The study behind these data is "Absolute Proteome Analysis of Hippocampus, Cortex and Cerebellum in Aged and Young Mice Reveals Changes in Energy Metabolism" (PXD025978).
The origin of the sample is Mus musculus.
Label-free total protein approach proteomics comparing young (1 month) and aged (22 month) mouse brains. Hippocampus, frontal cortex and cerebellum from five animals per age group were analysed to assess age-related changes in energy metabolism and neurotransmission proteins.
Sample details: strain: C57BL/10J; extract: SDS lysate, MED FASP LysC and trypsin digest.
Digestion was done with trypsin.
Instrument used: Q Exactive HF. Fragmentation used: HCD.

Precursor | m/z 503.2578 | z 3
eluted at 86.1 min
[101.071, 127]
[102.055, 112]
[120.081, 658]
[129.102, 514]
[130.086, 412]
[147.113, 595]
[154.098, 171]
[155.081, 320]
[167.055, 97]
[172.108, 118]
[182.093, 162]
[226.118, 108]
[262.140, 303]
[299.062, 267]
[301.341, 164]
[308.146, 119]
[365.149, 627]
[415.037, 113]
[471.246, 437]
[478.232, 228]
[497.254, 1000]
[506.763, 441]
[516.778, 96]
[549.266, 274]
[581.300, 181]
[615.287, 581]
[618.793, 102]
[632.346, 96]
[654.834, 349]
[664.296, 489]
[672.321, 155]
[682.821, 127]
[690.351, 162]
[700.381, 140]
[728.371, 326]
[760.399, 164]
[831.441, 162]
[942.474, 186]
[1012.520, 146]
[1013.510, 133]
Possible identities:
#1 QAFERLVDAICDK (prob. 0.99)
Monoisotopic mass: 1506.7501 Da
Mass error: +1.0 ppm
Intensity explained: 81%
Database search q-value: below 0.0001
Neutral mass: 1506.752 Da
Residues the ladder does not order: R5-V7
Assigned peaks: a1 (101.071); immonium E (102.055); immonium F (120.081); y1-H2O (129.102); y1-NH3 (130.086); y1 (147.113); a2 (172.108); b2-H2O (182.093); y2 (262.140); b5-NH3 2+ (308.146); y3 (365.149); b8-H2O 2+ (471.246); y4 (478.232); precursor-H2O 3+ (497.254); b9-H2O 2+ (506.763); y9 2+ (516.778); y5 (549.266); y10 2+ (581.300); b5-NH3 (615.287); y11 2+ (654.834); y6 (664.296); b12-H2O 2+ (672.321); y12 2+ (690.351); b6-NH3 (728.371); b8-NH3 (942.474); b9-H2O (1012.520); b9-NH3 (1013.510)